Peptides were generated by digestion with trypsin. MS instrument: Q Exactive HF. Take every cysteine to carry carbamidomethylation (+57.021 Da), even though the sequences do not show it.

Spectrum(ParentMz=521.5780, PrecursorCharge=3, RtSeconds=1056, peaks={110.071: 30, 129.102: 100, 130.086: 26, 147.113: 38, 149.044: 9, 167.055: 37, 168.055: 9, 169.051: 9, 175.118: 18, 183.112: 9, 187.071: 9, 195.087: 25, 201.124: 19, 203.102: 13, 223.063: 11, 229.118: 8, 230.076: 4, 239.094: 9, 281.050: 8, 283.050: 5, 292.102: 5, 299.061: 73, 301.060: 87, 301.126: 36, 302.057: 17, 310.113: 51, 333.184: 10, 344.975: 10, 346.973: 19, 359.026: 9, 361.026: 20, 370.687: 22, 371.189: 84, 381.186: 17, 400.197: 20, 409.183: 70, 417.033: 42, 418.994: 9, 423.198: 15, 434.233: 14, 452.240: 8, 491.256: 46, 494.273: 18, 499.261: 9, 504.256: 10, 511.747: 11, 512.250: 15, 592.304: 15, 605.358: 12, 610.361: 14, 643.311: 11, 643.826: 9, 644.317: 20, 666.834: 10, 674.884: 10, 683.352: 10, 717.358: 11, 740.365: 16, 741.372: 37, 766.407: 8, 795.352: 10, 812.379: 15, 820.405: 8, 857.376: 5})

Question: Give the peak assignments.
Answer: y5 = 491.256 | b2 = 301.126 | imm H = 110.071 | b3 = 400.197 | y1 = 175.118 | y6 = 592.304 | y4 = 434.233 | y3 = 333.184 | b4 = 499.261 | b7 = 857.376

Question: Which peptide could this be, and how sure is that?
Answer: YHVVEDNNTGTTGR
How sure: secure
Alternative assignments: none found

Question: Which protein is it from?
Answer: Disco-interacting protein 2 homolog A (A0A7M7H7J8), residues 981 to 994; number of other genes with the same peptide: 9.